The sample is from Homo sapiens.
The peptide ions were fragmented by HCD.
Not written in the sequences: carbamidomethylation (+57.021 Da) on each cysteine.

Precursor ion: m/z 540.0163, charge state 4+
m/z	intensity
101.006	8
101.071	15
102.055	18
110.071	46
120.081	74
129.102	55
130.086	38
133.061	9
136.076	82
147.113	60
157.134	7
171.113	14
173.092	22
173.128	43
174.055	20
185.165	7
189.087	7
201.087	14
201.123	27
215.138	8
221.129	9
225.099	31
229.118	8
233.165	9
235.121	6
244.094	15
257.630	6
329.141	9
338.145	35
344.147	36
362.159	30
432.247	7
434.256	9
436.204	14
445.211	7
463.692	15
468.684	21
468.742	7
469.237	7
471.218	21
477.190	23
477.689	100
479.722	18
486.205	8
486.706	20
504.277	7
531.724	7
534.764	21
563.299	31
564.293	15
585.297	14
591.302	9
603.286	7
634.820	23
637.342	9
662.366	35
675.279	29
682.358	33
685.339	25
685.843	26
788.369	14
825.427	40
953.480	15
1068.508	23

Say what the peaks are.
y1 +K at 147.113 | y3 +RM at 434.256 | y4 +E at 563.299 | y5 +V at 662.366 | y6 +Y at 825.427 | y7 +Q at 953.480 | y8 +D at 1068.508 | y8++ at 534.764 | y9++ +L at 591.302 | y10++ +S at 634.820 | y11++ +T at 685.339 | b2 +SH at 225.099 | b3 +H at 362.159 | b6 +PTD at 675.279 | b6++ at 338.145 | b7 +I at 788.369 | b8++ +T at 445.211 | y1-H2O at 129.102 | y1-NH3 at 130.086 | y7-NH3++ at 468.742 | b3-H2O at 344.147 | b6-H2O++ at 329.141 | b8-H2O++ at 436.204 | b9-H2O++ at 479.722 | internal SL-CO at 173.128 | internal TS at 189.087 | internal SL at 201.123 | internal IT at 215.138 | internal DI at 229.118 | internal HP at 235.121 | internal DQ at 244.094 | imm(Q) at 101.071 | imm(E) at 102.055 | imm(H) at 110.071 | imm(Y) at 136.076 | y11++ isotope at 685.843

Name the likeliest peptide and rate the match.
SHHPTDITSLDQYVERMK, 99%

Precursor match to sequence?
A theoretical m/z of 540.0153 puts the error at +1.9 ppm.